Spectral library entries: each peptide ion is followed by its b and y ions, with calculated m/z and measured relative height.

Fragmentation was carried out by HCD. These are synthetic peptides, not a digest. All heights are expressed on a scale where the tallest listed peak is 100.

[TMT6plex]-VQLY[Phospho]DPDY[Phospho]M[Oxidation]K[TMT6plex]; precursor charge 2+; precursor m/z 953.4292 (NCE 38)
#1 329.24: 89 (b1)
#2 376.28: 48 (y1)
#3 457.30: 85 (b2)
#4 489.71: 2 (y5++)
#5 523.31: 5 (y2)
#6 570.38: 35 (b3)
#7 766.34: 9 (y3)
#8 813.41: 22 (b4)
#9 928.44: 100 (b5)
#10 978.42: 21 (y5)
#11 1025.49: 2 (b6)
#12 1093.45: 2 (y6)
#13 1140.52: 21 (b7)
#14 1383.55: 2 (b8)

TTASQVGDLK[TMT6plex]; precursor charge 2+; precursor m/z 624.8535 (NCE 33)
#1 203.10: 10 (b2)
#2 274.14: 3 (b3)
#3 361.17: 5 (b4)
#4 376.28: 30 (y1)
#5 380.74: 1 (y5++)
#6 444.77: 1 (y6++)
#7 489.23: 7 (b5)
#8 489.36: 37 (y2)
#9 588.30: 3 (b6)
#10 604.39: 14 (y3)
#11 661.41: 100 (y4)
#12 760.48: 45 (y5)
#13 888.54: 6 (y6)
#14 975.57: 8 (y7)
#15 1046.60: 4 (y8)

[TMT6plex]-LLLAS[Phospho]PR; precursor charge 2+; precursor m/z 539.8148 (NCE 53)
#1 175.12: 73 (y1)
#2 272.17: 57 (y2)
#3 343.25: 100 (b1)
#4 456.34: 78 (b2)
#5 569.42: 22 (b3)
#6 640.46: 4 (b4)

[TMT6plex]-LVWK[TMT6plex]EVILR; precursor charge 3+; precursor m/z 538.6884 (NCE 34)
#1 175.12: 100 (y1)
#2 288.20: 4 (y2)
#3 343.25: 24 (b1)
#4 401.29: 5 (y3)
#5 442.32: 12 (b2)
#6 493.33: 19 (b4++)
#7 493.83: 14 (y6++)
#8 500.36: 21 (y4)
#9 557.85: 83 (b5++)
#10 586.87: 29 (y7++)
#11 607.39: 83 (b6++)
#12 628.40: 4 (b3)
#13 629.40: 4 (y5)
#14 636.41: 40 (y8++)
#15 663.93: 92 (b7++)
#16 720.47: 66 (b8++)

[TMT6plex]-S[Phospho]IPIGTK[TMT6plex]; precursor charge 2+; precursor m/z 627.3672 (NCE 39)
#1 372.74: 5 (y5++)
#2 376.28: 23 (y1)
#3 397.17: 36 (b1)
#4 429.29: 2 (y6++)
#5 477.32: 12 (y2)
#6 510.25: 1 (b2)
#7 534.34: 51 (y3)
#8 647.43: 11 (y4)
#9 720.39: 1 (b4)
#10 744.48: 100 (y5)
#11 857.57: 10 (y6)

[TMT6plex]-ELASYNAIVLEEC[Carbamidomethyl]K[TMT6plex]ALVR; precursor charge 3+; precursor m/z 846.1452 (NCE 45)
#1 175.12: 50 (y1)
#2 274.19: 7 (y2)
#3 359.21: 93 (b1)
#4 387.27: 7 (y3)
#5 458.31: 9 (y4)
#6 472.30: 59 (b2)
#7 488.30: 3 (y6++)
#8 543.33: 73 (b3)
#9 552.82: 3 (y7++)
#10 630.37: 100 (b4)
#11 673.89: 1 (y9++)
#12 723.42: 2 (y10++)
#13 793.43: 47 (b5)
#14 815.57: 4 (y5)
#15 907.47: 66 (b6)
#16 975.60: 11 (y6)
#17 978.51: 43 (b7)
#18 1075.58: 3 (b15++)
#19 1089.61: 1 (y17++)
#20 1091.59: 9 (b8)
#21 1104.64: 9 (y7)
#22 1190.66: 7 (b9)
#23 1233.68: 11 (y8)
#24 1346.77: 13 (y9)
#25 1445.83: 12 (y10)
#26 1558.92: 2 (y11)
#27 1629.96: 2 (y12)
#28 1744.00: 1 (y13)

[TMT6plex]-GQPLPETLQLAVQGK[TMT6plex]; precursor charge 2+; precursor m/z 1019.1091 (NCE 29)
#1 287.19: 11 (b1)
#2 376.28: 11 (y1)
#3 415.25: 91 (b2)
#4 433.30: 33 (y2)
#5 512.30: 7 (b3)
#6 561.36: 42 (y3)
#7 625.39: 100 (b4)
#8 660.42: 22 (y4)
#9 706.92: 10 (y11++)
#10 731.46: 25 (y5)
#11 811.99: 17 (y13++)
#12 844.55: 14 (y6)
#13 851.48: 14 (b6)
#14 876.02: 5 (y14++)
#15 952.53: 12 (b7)
#16 972.60: 17 (y7)
#17 1065.61: 11 (b8)
#18 1085.69: 9 (y8)
#19 1186.74: 14 (y9)
#20 1193.67: 13 (b9)
#21 1306.76: 12 (b10)
#22 1315.78: 2 (y10)
#23 1377.79: 17 (b11)
#24 1412.83: 78 (y11)
#25 1476.86: 21 (b12)
#26 1604.92: 12 (b13)
#27 1622.97: 58 (y13)

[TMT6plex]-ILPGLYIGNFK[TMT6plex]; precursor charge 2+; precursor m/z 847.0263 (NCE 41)
#1 343.25: 100 (b1)
#2 376.28: 20 (y1)
#3 456.34: 41 (b2)
#4 523.34: 13 (y2)
#5 553.39: 1 (b3)
#6 610.41: 8 (b4)
#7 637.39: 7 (y3)
#8 694.41: 22 (y4)
#9 723.50: 7 (b5)
#10 807.49: 9 (y5)
#11 886.56: 4 (b6)
#12 970.56: 6 (y6)
#13 999.64: 1 (b7)
#14 1083.64: 2 (y7)
#15 1140.66: 2 (y8)
#16 1237.71: 9 (y9)
#17 1350.80: 2 (y10)

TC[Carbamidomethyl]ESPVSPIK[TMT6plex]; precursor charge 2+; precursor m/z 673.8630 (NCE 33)
#1 262.09: 54 (b2)
#2 376.28: 31 (y1)
#3 391.13: 25 (b3)
#4 435.29: 13 (y6++)
#5 478.16: 20 (b4)
#6 478.80: 3 (y7++)
#7 489.36: 7 (y2)
#8 575.21: 4 (b5)
#9 586.41: 100 (y3)
#10 761.31: 3 (b7)
#11 772.51: 11 (y5)
#12 869.57: 71 (y6)
#13 956.60: 18 (y7)
#14 1085.64: 12 (y8)

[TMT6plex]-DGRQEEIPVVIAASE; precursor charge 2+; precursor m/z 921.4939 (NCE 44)
#1 148.06: 20 (y1)
#2 235.09: 24 (y2)
#3 306.13: 1 (y3)
#4 345.20: 16 (b1)
#5 402.22: 3 (b2)
#6 529.28: 39 (b7++)
#7 558.32: 9 (b3)
#8 577.80: 100 (b8++)
#9 627.34: 49 (b9++)
#10 676.87: 15 (b10++)
#11 686.38: 2 (b4)
#12 733.41: 2 (b11++)
#13 815.42: 8 (b5)
#14 944.46: 21 (b6)
#15 1057.55: 9 (b7)
#16 1154.60: 1 (b8)
#17 1253.67: 5 (b9)
#18 1352.74: 2 (b10)

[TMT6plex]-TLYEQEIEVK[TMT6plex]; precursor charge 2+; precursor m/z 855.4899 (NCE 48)
#1 331.22: 100 (b1)
#2 376.28: 35 (y1)
#3 444.30: 48 (b2)
#4 475.34: 16 (y2)
#5 604.39: 8 (y3)
#6 607.37: 21 (b3)
#7 717.47: 4 (y4)
#8 736.41: 19 (b4)
#9 846.51: 2 (y5)
#10 864.47: 12 (b5)
#11 993.51: 10 (b6)
#12 1106.59: 1 (b7)
#13 1235.64: 1 (b8)

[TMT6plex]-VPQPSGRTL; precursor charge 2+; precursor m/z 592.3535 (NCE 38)
#1 132.10: 2 (y1)
#2 233.15: 6 (y2)
#3 329.24: 100 (b1)
#4 389.25: 1 (y3)
#5 426.29: 2 (b2)
#6 428.24: 2 (y8++)
#7 446.27: 2 (y4)
#8 476.28: 10 (b7++)
#9 526.81: 3 (b8++)
#10 533.30: 1 (y5)
#11 554.35: 20 (b3)
#12 630.36: 22 (y6)
#13 738.43: 2 (b5)
#14 758.42: 2 (y7)
#15 795.46: 2 (b6)
#16 855.47: 86 (y8)

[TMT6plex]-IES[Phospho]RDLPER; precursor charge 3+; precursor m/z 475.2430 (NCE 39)
#1 175.12: 100 (y1)
#2 201.11: 9 (y3++)
#3 304.16: 5 (y2)
#4 343.25: 15 (b1)
#5 401.21: 60 (y3)
#6 472.30: 13 (b2)
#7 514.30: 37 (y4)
#8 629.33: 14 (y5)
#9 639.30: 2 (b3)

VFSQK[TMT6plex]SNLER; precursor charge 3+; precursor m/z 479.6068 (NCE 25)
#1 175.12: 3 (y1)
#2 247.14: 11 (b2)
#3 304.16: 1 (y2)
#4 334.18: 1 (b3)
#5 410.25: 2 (b5++)
#6 417.25: 3 (y3)
#7 488.29: 11 (y6++)
#8 531.29: 2 (y4)
#9 552.32: 10 (y7++)
#10 595.84: 100 (y8++)
#11 618.32: 10 (y5)
#12 669.37: 28 (y9++)